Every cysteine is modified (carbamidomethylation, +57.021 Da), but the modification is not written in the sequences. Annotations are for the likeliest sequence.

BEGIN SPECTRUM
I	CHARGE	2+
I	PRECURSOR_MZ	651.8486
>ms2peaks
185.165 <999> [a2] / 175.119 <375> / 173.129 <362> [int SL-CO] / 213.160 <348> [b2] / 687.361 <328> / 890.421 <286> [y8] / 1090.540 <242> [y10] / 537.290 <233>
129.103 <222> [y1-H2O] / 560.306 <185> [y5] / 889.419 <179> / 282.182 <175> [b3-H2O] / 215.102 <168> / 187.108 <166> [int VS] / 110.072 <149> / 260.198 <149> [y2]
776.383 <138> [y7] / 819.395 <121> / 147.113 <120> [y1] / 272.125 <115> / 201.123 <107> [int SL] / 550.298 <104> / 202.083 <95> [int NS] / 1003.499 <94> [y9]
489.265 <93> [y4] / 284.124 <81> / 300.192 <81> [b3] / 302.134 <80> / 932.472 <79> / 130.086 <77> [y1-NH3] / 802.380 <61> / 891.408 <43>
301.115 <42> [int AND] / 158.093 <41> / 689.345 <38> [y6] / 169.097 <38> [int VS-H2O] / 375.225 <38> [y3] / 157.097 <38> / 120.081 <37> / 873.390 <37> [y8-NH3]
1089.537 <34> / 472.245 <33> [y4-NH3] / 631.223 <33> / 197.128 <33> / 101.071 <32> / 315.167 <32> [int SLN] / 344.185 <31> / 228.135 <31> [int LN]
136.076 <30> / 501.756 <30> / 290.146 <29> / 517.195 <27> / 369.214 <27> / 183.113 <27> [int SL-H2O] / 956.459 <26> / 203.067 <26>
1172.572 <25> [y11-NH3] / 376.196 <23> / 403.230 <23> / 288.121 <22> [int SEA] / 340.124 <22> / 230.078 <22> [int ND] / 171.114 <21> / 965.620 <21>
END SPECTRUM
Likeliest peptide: IVSLNSEANDLK
ID confidence: 0.99
Alternative assignments: n/a
Mods: none
Elemental formula: C55H95N15O21
Mass error: -0.0 ppm
Matched intensity: 62%
Bond coverage: 10 of 11
Protein match: Eukaryotic translation initiation factor 2 subunit gamma (NCU02810, Q7SEK4)
Protein positions: 360-371
Precursor neutral mass: 1301.683 Da

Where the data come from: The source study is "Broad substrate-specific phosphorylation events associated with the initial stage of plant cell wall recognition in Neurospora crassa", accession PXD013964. Sample: Neurospora crassa. Sample conditions: strain: FGSC 2489; genotype: wild type; medium: Vogel's salts, pre-grown on 2% sucrose; treatment: D-galacturonic acid + L-rhamnose; dose: 1 mM each; time: 2 minute. Peptides were produced with trypsin as the protease. The peptides were measured on Q Exactive.